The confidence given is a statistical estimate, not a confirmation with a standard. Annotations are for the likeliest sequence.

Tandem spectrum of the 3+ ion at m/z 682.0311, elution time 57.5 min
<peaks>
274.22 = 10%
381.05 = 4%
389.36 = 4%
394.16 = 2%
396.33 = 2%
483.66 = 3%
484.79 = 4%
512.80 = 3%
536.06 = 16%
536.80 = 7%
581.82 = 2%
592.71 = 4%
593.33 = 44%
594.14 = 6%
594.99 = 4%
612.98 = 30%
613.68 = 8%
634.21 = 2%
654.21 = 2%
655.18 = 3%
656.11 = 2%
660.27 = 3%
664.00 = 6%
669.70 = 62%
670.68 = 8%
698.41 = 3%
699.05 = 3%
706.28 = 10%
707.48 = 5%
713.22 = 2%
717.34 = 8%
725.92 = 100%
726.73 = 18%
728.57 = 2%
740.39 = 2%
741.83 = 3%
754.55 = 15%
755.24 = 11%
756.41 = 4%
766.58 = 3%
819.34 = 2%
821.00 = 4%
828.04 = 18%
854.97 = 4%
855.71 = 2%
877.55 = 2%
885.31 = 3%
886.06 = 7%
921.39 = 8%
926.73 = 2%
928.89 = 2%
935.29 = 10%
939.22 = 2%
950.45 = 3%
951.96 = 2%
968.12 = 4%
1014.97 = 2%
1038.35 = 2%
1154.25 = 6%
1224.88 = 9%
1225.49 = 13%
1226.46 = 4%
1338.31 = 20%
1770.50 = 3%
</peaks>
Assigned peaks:
y2 +VR 274.22
y4 +FD 536.06
y5 +G 593.33
y6 +L 706.28
y7 +I 819.34
y14++ 766.58
b9++ 484.79
b12 +ADA 1225.49
b12++ 612.98
b13 +I 1338.31
b13++ 669.70
b14++ +L 725.92
b15++ +G 754.55
b16++ +F 828.04
b17++ +D 886.06
b18++ +V 935.29
b9-H2O 950.45
b14-H2O++ 717.34
y5 13C 594.14
y6 13C 707.48
b12 13C 1226.46
Candidate peptides: {"AVENVNDIIADAILGFDVR": 0.99}
Modified residues: none; Monoisotopic mass: 2043.0637 Da; Explained intensity: 69%; Cleavages seen: 9 of 18; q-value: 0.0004

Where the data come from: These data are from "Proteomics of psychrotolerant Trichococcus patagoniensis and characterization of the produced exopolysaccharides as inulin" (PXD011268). The sample comes from Trichococcus patagoniensis. Sample conditions: strain: DSM 18806T; material: cells; treatment: growth at 30 °C; extract: French press lysate, in-gel tryptic digest; fraction: gel slice c. Protease for the digest: trypsin. Fragmentation: CID; instrument: LTQ Orbitrap. Fragment masses are of low resolution, good to about 0.5 m/z.